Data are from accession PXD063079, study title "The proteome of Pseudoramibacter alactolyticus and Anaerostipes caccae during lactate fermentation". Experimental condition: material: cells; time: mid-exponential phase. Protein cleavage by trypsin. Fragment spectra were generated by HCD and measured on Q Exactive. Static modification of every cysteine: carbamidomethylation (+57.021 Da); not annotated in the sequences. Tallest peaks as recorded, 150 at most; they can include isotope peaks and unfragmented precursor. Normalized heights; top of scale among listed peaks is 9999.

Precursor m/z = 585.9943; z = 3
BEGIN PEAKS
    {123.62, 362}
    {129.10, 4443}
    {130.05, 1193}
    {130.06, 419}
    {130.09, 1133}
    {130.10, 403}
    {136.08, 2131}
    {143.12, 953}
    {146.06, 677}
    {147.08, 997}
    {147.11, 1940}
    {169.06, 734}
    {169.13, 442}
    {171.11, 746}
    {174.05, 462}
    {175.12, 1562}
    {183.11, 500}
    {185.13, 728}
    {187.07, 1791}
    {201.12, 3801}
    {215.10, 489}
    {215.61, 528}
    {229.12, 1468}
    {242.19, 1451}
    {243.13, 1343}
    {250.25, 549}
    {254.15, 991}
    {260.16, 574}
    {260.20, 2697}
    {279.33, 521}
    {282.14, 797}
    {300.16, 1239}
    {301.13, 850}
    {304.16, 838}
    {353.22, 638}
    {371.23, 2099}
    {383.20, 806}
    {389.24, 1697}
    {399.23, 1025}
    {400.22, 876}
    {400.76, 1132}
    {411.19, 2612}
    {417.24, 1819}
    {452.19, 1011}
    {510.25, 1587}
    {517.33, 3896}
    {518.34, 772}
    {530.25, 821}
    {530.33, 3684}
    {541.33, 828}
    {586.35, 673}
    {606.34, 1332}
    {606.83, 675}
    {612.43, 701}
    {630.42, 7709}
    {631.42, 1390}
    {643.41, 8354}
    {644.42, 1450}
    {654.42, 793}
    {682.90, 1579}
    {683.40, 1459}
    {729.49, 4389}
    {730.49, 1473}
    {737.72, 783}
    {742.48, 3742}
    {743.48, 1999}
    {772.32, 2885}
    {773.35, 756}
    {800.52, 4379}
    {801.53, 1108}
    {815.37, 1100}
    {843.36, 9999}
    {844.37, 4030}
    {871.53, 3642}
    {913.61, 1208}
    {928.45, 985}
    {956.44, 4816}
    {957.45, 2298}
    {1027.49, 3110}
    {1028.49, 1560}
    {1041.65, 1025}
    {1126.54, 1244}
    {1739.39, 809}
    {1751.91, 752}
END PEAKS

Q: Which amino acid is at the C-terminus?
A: Lysine (K)

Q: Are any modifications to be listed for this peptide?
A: No, none to report.

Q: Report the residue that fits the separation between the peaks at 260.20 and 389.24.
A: That is a gap of 129.04, so it matches glutamate (E) (residue mass 129.04).

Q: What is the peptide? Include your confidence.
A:
- DLYHGEGALAVLKELK: 99%

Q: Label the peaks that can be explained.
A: y1-H2O 129.10; y1-NH3 130.09; immonium Y 136.08; internal-AV-CO 143.12; y1 147.11; internal-GE-H2O 169.06; internal-AV 171.11; internal-AL 185.13; internal-GE 187.07; a2 201.12; b2 229.12; y2-H2O 242.19; internal-EL 243.13; y2 260.20; internal-YH 301.13; y3-H2O 371.23; y3 389.24; y7^2+ 400.76; y4 517.33; y5 630.42; y5 isotope 631.42; y13^2+ 682.90; y13^2+ isotope 683.40; y6 729.49; y6 isotope 730.49; b7 772.32; y7 800.52; y7 isotope 801.53; a8 815.37; b8 843.36; b8 isotope 844.37; y8 913.61; a9 928.45; b9 956.44; b9 isotope 957.45; b10 1027.49; b11 1126.54